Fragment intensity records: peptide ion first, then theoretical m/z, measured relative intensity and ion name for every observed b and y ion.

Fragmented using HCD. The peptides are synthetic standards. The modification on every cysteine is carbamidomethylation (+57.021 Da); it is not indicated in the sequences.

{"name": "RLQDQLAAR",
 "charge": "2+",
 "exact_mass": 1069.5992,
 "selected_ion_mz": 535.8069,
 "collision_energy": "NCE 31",
 "data": [[175.119, 0.383, "y1"], [246.156, 0.042, "y2"], [270.192, 0.016, "b2"], [317.193, 0.019, "y3"], [321.172, 0.013, "b5++"], [377.714, 0.065, "b6++"], [398.251, 0.033, "b3"], [413.233, 0.057, "b7++"], [430.277, 0.028, "y4"], [513.278, 1.000, "b4"], [558.336, 0.992, "y5"], [641.337, 0.125, "b5"], [673.363, 0.083, "y6"], [754.421, 0.158, "b6"], [801.421, 0.113, "y7"], [825.458, 0.208, "b7"], [896.495, 0.277, "b8"], [914.505, 0.246, "y8"]]}

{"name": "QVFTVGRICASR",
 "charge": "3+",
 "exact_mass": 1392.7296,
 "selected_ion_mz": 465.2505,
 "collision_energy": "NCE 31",
 "data": [[175.119, 0.106, "y1"], [228.134, 0.034, "b2"], [333.188, 0.011, "y3"], [381.706, 0.013, "y6++"], [410.216, 0.309, "y7++"], [459.751, 0.366, "y8++"], [493.219, 0.023, "y4"], [510.274, 0.500, "y9++"], [583.809, 1.000, "y10++"], [606.303, 0.052, "y5"], [633.343, 0.095, "y11++"]]}

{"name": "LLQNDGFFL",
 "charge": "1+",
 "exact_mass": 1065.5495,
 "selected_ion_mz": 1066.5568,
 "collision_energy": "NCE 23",
 "data": [[279.170, 0.127, "y2"], [469.277, 0.179, "b4"], [584.304, 0.459, "b5"], [712.330, 0.416, "y6"], [788.394, 1.000, "b7"], [840.389, 0.591, "y7"], [935.462, 0.684, "b8"]]}

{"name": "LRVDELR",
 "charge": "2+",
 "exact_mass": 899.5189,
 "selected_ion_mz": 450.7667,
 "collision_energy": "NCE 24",
 "data": [[175.119, 0.182, "y1"], [270.192, 0.048, "b2"], [288.203, 1.000, "y2"], [369.261, 0.012, "b3"], [394.225, 0.023, "y6++"], [417.246, 0.259, "y3"], [484.288, 0.351, "b4"], [532.273, 0.043, "y4"], [613.330, 0.845, "b5"], [631.341, 0.175, "y5"], [726.414, 0.151, "b6"]]}

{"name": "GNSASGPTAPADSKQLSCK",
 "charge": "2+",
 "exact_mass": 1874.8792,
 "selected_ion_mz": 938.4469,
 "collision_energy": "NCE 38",
 "data": [[172.072, 0.164, "b2"], [259.104, 0.199, "b3"], [307.143, 0.312, "y2"], [394.175, 0.353, "y3"], [507.260, 0.174, "y4"], [567.285, 0.127, "y10++"], [635.318, 0.207, "y5"], [850.445, 0.381, "y7"], [965.472, 0.142, "y8"], [1133.562, 1.000, "y10"], [1204.599, 0.150, "y11"], [1305.647, 0.118, "y12"], [1402.699, 0.140, "y13"]]}

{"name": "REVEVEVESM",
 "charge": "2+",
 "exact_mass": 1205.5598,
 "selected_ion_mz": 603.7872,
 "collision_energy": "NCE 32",
 "data": [[150.058, 0.427, "y1"], [237.090, 0.544, "y2"], [286.151, 0.007, "b2"], [307.169, 0.014, "b5++"], [366.133, 0.030, "y3"], [371.690, 0.056, "b6++"], [385.219, 0.019, "b3"], [421.224, 0.025, "b7++"], [465.201, 0.008, "y4"], [514.262, 0.163, "b4"], [613.330, 0.191, "b5"], [742.373, 1.000, "b6"], [841.441, 0.532, "b7"], [970.484, 0.737, "b8"], [1057.516, 0.149, "b9"]]}

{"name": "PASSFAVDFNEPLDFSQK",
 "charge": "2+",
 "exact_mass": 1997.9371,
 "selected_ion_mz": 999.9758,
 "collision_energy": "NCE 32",
 "data": [[147.113, 0.077, "y1"], [169.097, 0.372, "b2"], [256.129, 0.423, "b3"], [275.171, 0.084, "y2"], [343.161, 0.226, "b4"], [362.203, 0.286, "y3"], [490.230, 0.163, "b5"], [509.272, 0.468, "y4"], [561.267, 0.397, "b6"], [624.299, 0.288, "y5"], [660.335, 0.144, "b7"], [737.383, 0.034, "y6"], [775.362, 0.165, "b8"], [834.436, 1.000, "y7"], [922.430, 0.029, "b9"], [963.478, 0.138, "y8"], [1036.473, 0.025, "b10"], [1077.521, 0.193, "y9"], [1165.516, 0.075, "b11"], [1224.589, 0.266, "y10"], [1339.616, 0.496, "y11"], [1438.685, 0.262, "y12"], [1490.680, 0.016, "b14"], [1509.722, 0.217, "y13"], [1656.790, 0.064, "y14"], [1743.822, 0.035, "y15"], [1830.854, 0.026, "y16"]]}

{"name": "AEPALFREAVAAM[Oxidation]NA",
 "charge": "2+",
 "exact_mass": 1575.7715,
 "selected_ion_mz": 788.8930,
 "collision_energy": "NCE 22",
 "data": [[201.087, 0.080, "b2"], [204.098, 0.143, "y2"], [298.140, 0.016, "b3"], [351.133, 0.400, "y3"], [369.177, 0.054, "b4"], [422.170, 0.306, "y4"], [482.261, 0.089, "b5"], [493.208, 0.416, "y5"], [542.793, 0.013, "b10++"], [578.311, 0.061, "b11++"], [592.276, 0.145, "y6"], [604.808, 0.009, "y11++"], [613.830, 0.107, "b12++"], [629.329, 0.039, "b6"], [663.313, 0.023, "y7"], [687.348, 0.179, "b13++"], [688.853, 1.000, "y13++"], [744.369, 0.109, "b14++"], [753.375, 0.012, "y14++"], [785.430, 0.049, "b7"], [792.356, 0.017, "y8"], [914.473, 0.034, "b8"], [948.457, 0.048, "y9"], [985.510, 0.159, "b9"], [1084.579, 0.514, "b10"], [1095.525, 0.094, "y10"], [1155.616, 0.267, "b11"], [1208.609, 0.040, "y11"], [1226.653, 0.233, "b12"], [1279.646, 0.010, "y12"], [1373.688, 0.077, "b13"], [1376.699, 0.045, "y13"]]}

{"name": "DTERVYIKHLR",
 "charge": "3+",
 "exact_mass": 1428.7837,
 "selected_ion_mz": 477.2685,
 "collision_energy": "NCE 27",
 "data": [[175.119, 0.157, "y1"], [213.135, 0.492, "y3++"], [217.082, 0.049, "b2"], [251.616, 0.013, "b4++"], [277.182, 0.177, "y4++"], [288.203, 0.171, "y2"], [301.151, 0.037, "b5++"], [333.724, 0.085, "y5++"], [382.682, 0.052, "b6++"], [415.256, 0.037, "y6++"], [425.262, 1.000, "y3"], [502.226, 0.066, "b4"], [542.841, 0.064, "y8++"], [553.357, 0.575, "y4"], [571.801, 0.037, "b9++"], [601.294, 0.227, "b5"], [607.362, 0.217, "y9++"], [628.343, 0.075, "b10++"], [657.886, 0.051, "y10++"], [666.441, 0.157, "y5"], [764.357, 0.420, "b6"], [829.504, 0.019, "y6"], [877.441, 0.416, "b7"], [1005.536, 0.137, "b8"]]}